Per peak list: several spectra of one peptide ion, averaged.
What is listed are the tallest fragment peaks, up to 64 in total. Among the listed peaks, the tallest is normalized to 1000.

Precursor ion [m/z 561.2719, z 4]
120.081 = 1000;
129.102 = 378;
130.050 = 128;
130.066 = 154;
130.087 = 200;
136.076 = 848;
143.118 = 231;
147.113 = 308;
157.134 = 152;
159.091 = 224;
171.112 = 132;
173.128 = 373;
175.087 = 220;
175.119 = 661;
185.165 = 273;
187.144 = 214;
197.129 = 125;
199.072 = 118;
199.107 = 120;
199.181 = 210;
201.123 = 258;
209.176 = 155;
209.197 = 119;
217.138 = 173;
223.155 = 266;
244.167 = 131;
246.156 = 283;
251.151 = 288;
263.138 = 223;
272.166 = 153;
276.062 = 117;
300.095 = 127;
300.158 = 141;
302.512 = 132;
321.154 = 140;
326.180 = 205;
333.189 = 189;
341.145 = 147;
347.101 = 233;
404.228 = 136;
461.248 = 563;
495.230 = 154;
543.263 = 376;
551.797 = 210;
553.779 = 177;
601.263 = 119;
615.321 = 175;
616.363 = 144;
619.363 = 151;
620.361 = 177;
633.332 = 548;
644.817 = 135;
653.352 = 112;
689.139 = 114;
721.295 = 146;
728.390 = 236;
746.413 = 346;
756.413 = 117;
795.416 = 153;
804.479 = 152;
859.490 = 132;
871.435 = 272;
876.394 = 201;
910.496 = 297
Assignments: Y immonium = 136.076, y1 = 175.119, y5 = 461.248, y7 = 633.332, y8 = 746.413, y2 = 246.156, int. C(cam)DA = 347.101, a2 = 187.144, y3 = 333.189, y7-H2O = 615.321, int. DAL = 300.158, y4 = 404.228, a3 = 244.167, b2-H2O = 197.129
Likeliest peptide: LTGDSGEYTC(cam)DALIIATGASAR - 0.90
Monoisotopic mass: 2241.0583 Da
Cleavages seen: 7 of 21
Stretches of unproven order: L1-I14, A16-T17

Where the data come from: Organism(s): Escherichia coli. Acquired with HCD fragmentation.